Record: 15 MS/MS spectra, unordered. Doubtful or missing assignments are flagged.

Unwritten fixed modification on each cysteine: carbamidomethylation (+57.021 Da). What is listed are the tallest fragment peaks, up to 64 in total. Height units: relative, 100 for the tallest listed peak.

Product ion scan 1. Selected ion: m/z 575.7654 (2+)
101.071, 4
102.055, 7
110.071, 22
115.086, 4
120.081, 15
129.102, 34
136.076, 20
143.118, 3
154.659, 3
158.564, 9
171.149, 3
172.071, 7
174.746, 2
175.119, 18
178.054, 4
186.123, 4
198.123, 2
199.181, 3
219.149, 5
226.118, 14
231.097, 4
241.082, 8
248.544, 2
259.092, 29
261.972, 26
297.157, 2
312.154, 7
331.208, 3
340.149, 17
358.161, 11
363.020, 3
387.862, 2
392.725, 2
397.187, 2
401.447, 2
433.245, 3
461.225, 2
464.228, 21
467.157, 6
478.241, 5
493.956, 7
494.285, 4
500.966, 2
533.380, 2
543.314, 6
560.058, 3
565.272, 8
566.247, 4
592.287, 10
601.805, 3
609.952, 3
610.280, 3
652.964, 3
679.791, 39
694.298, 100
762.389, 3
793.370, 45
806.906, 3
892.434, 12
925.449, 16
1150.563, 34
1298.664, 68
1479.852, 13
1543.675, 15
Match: EEVVGAEMMR - firm, 99%
Fragment ions: 102.055: a1; 175.119: y1; 231.097: a2; 241.082: b2-H2O; 259.092: b2; 340.149: b3-H2O; 358.161: b3; 397.187: y7^2; 566.247: y4; 694.298: y6; 793.370: y7; 892.434: y8

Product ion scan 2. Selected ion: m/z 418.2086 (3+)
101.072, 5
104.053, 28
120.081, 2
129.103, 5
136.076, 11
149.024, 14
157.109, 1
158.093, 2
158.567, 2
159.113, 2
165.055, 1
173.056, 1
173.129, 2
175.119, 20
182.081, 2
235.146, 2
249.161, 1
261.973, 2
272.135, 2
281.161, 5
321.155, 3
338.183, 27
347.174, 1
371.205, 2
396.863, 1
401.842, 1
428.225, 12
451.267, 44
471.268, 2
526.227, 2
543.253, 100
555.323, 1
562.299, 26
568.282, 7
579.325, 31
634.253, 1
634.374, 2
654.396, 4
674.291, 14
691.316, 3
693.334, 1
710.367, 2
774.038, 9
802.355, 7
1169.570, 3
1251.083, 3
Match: RDVGDMQLYR - firm, 99%
Fragment ions: 101.072: imm(Q); 104.053: imm(M); 136.076: imm(Y); 157.109: y1-H2O; 158.093: y1-NH3; 173.056: internal-GD; 175.119: y1; 272.135: b2; 321.155: y2-NH3; 338.183: y2; 347.174: y5-NH3^2; 371.205: b3; 428.225: b4; 451.267: y3; 526.227: b5-NH3; 543.253: b5; 562.299: y4-NH3; 579.325: y4; 674.291: b6; 693.334: y5-NH3; 710.367: y5; 802.355: b7

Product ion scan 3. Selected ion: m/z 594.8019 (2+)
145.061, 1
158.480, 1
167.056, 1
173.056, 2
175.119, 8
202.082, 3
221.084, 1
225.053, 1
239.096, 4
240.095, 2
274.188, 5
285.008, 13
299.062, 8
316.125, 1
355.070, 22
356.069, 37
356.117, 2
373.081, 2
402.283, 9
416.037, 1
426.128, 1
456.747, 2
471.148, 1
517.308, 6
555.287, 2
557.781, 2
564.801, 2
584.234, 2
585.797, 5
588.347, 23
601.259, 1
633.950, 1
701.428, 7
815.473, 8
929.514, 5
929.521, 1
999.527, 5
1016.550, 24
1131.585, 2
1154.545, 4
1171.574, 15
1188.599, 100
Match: GDSNNLADKVR - firm, 99%
Fragment ions: 145.061: a2; 173.056: b2; 175.119: y1; 274.188: y2; 316.125: internal-SNN; 356.117: b4-H2O; 402.283: y3; 456.747: y8-NH3^2; 471.148: b5-NH3; 517.308: y4; 557.781: y10-NH3^2; 584.234: b6-NH3; 585.797: prec-H2O^2; 588.347: y5; 601.259: b6; 701.428: y6; 815.473: y7; 929.514: y8; 999.527: y9-NH3; 1016.550: y9; 1131.585: y10; 1188.599: prec

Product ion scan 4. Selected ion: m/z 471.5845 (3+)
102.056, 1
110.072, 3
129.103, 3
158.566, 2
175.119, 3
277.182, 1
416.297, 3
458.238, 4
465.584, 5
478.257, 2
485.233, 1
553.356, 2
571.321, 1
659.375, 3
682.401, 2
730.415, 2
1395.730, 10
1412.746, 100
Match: RTAEICEHLKR - firm, 99%
Fragment ions: 102.056: imm(E); 110.072: imm(H); 175.119: y1; 277.182: y4^2; 416.297: y3; 458.238: b4; 465.584: prec-H2O^3; 478.257: y7^2; 553.356: y4; 571.321: b5; 682.401: y5; 1412.746: prec

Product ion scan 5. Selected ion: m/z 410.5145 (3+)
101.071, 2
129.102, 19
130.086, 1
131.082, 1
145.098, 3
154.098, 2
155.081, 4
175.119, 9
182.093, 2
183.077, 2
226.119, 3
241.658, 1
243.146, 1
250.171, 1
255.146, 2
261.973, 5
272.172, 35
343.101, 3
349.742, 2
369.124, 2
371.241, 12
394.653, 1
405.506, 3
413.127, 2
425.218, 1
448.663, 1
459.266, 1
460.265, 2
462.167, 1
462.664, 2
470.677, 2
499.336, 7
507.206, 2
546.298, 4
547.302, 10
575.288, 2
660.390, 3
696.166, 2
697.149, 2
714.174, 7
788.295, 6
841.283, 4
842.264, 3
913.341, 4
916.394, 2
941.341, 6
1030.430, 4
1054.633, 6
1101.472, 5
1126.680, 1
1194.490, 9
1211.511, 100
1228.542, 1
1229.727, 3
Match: EM(ox)M(ox)KGFDSPR - tentative, 60%
Fragment ions: 175.119: y1; 255.146: y2-NH3; 272.172: y2; 470.677: b8-H2O^2; 941.341: b8-NH3

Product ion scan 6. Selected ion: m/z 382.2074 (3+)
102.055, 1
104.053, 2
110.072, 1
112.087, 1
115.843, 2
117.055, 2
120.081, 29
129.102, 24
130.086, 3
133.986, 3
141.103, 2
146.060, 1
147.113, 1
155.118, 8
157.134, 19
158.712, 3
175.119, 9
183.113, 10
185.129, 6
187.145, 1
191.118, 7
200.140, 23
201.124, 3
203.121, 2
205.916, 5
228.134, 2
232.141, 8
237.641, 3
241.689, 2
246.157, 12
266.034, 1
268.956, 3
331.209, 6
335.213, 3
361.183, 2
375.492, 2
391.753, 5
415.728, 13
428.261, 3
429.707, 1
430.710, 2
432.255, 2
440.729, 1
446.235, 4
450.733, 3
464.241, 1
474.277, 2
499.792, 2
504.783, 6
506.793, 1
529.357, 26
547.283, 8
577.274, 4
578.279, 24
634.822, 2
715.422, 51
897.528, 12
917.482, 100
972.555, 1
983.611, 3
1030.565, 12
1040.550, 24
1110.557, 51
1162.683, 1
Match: NLSDGEVRVR - firm, 99%
Fragment ions: 102.055: imm(E); 112.087: imm(R-NH3); 175.119: y1; 183.113: internal-LS-H2O; 200.140: a2; 201.124: internal-LS; 228.134: b2; 415.728: y7^2; 450.733: y8-NH3^2; 529.357: y4; 715.422: y6; 917.482: y8; 1030.565: y9

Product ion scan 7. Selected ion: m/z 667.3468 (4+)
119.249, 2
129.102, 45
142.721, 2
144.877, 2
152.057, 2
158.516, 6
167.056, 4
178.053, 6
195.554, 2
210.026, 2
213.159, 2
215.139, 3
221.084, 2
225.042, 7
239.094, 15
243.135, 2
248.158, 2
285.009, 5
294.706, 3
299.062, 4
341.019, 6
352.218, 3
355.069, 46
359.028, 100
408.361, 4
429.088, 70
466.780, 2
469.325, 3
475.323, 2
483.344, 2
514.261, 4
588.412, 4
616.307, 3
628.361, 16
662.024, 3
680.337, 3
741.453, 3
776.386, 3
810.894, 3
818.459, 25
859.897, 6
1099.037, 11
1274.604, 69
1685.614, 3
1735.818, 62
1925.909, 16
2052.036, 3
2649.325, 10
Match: KVLESAIANAEHNDGADIDDLKVTK - good, 90%
Fragment ions: 129.102: y1-H2O; 248.158: y2; 294.706: y5^2; 352.218: y6^2; 475.323: y4; 514.261: y14^3; 588.412: y5; 628.361: b6; 680.337: y19^3; 741.453: b7; 810.894: b16^2; 818.459: y7; 859.897: b17-NH3^2; 1099.037: y21^2; 1735.818: b17; 1925.909: y18

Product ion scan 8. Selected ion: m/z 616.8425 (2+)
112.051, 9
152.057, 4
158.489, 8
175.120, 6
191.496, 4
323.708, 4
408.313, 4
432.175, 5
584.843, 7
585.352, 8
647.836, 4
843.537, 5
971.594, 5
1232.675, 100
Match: M(ox)NQNLLVTKR - good, 90%
Fragment ions: 175.120: y1; 584.843: prec-CH4SO^2; 843.537: y7; 971.594: y8; 1232.675: prec

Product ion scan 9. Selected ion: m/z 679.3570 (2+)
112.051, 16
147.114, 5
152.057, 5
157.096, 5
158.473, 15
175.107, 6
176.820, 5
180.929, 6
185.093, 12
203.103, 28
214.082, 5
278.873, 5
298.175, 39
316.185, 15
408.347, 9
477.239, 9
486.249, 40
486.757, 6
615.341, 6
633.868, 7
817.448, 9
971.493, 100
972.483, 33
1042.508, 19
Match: TTLAPNTQTASPR - good, 90%
Fragment ions: 175.107: a2; 185.093: b2-H2O; 203.103: b2; 298.175: b3-H2O; 316.185: b3; 477.239: y9-H2O^2; 486.249: y9^2; 971.493: y9; 1042.508: y10

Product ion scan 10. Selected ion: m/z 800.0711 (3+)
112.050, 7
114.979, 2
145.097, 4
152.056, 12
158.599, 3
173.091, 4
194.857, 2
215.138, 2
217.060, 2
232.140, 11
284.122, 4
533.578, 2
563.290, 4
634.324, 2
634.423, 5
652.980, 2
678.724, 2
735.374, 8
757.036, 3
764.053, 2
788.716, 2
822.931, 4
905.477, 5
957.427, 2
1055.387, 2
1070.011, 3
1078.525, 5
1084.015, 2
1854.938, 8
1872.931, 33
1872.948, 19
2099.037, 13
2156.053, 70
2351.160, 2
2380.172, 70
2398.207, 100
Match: ELGPEPMAAAYVQPSRRPTDGR - tentative, 60%
Fragment ions: 215.138: a2; 232.140: y2; 284.122: internal-GPE; 822.931: y15^2; 1070.011: y20-NH3^2; 1078.525: y20^2; 1084.015: b20^2; 1854.938: y17-H2O; 1872.948: y17; 2099.037: y19; 2156.053: y20

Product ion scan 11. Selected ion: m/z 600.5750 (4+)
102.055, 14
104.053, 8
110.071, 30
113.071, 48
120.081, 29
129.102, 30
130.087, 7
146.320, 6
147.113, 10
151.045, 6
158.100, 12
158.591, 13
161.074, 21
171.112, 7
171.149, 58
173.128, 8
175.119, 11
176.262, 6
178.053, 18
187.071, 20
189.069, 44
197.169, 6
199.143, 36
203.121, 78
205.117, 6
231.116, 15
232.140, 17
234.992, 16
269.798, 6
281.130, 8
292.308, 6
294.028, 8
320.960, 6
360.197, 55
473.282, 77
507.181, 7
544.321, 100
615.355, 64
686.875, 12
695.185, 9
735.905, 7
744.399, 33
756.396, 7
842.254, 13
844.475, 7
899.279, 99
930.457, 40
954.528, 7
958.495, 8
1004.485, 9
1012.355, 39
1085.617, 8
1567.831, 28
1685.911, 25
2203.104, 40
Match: VVINKDTTTIIDGVGEEAAIQGR - good, 90%
Fragment ions: 102.055: imm(E); 171.149: a2; 175.119: y1; 199.143: b2; 232.140: y2; 360.197: y3; 473.282: y4; 544.321: y5; 615.355: y6; 744.399: y7; 756.396: y15-NH3^2; 930.457: y9; 954.528: b9-H2O; 1085.617: b10

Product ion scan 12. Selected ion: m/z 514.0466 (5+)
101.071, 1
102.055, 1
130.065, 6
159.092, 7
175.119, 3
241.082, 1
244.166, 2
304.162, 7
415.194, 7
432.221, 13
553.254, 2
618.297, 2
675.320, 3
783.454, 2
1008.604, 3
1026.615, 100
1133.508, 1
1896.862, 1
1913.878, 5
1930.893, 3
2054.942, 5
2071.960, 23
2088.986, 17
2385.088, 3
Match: EELERENNHLKEQQNGWQER - good, 90%
Fragment ions: 101.071: imm(Q); 102.055: a1; 159.092: imm(W); 175.119: y1; 241.082: b2-H2O; 304.162: y2; 415.194: y3-NH3; 432.221: y3; 618.297: y4; 675.320: y5; 1133.508: b9-H2O; 1930.893: b16-H2O

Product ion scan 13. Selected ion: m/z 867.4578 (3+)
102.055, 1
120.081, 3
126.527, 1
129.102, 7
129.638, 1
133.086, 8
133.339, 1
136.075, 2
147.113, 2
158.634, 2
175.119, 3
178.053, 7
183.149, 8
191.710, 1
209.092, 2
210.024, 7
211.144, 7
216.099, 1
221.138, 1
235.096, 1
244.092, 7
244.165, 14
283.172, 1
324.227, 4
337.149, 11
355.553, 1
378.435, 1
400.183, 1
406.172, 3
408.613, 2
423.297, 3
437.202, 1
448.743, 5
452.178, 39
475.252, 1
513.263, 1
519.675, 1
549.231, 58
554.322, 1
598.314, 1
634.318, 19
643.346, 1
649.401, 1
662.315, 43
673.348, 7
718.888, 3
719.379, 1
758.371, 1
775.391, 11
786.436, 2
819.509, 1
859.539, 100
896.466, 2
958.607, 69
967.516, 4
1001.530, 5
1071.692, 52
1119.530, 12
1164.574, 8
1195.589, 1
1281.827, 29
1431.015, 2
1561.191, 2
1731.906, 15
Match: ATLKPEGQAALDQLYSQLSNLDPK - good, 90%
Fragment ions: 102.055: imm(E); 129.102: y1-H2O; 136.075: imm(Y); 147.113: y1; 244.165: y2; 448.743: b9^2; 475.252: b10-H2O^2; 598.314: b12^2; 673.348: y6; 718.888: b14^2; 786.436: y7; 896.466: b9; 967.516: b10; 1001.530: y9; 1164.574: y10

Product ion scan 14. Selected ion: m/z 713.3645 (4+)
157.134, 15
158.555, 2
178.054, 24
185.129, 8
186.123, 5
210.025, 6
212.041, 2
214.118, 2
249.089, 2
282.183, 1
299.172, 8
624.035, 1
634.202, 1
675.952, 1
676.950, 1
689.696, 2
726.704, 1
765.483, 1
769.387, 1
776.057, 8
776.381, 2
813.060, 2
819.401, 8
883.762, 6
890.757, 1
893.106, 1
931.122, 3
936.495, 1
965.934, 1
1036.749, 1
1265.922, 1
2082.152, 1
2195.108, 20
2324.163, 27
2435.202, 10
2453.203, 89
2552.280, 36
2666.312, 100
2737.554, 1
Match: ALNVEEQSVQETEQEERVRPVQPR - good, 90%
Fragment ions: 157.134: a2; 185.129: b2; 186.123: internal-NV-CO; 214.118: internal-NV; 299.172: b3; 689.696: y17^3; 2195.108: y18; 2324.163: y19; 2435.202: y20-H2O; 2453.203: y20; 2552.280: y21; 2666.312: y22

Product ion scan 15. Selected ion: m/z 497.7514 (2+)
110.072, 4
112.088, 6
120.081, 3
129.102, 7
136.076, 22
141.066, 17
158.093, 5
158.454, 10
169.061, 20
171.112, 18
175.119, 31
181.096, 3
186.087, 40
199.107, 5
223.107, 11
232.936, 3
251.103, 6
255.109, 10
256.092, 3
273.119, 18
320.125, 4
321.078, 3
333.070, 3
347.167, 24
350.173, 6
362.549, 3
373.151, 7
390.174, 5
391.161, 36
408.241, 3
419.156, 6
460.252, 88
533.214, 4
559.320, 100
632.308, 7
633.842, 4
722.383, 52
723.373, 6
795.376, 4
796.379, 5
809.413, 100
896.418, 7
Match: ANSYVIGDR - firm, 99%
Fragment ions: 112.088: imm(R-NH3); 136.076: imm(Y); 158.093: a2; 169.061: b2-NH3; 171.112: internal-IG; 175.119: y1; 186.087: b2; 223.107: internal-SY-CO; 251.103: internal-SY; 255.109: b3-H2O; 256.092: b3-NH3; 273.119: b3; 347.167: y3; 350.173: internal-SYV; 419.156: b4-NH3; 460.252: y4; 559.320: y5; 722.383: y6; 809.413: y7

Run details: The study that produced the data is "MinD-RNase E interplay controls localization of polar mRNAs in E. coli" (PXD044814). Material from Escherichia coli was analysed. The study asks which proteins localize E. coli mRNAs to the cell poles. Polar transcripts tagged with MS2 binding sites, or an untagged binding-site control, were expressed in a minicell-producing strain. Proteins bound to MS2-GFP were pulled down from purified minicells with anti-GFP and identified by LC-MS/MS. Digested with trypsin. Analysis was carried out on Q Exactive Plus. Charge deconvolution was applied to those fragments whose charge was readable.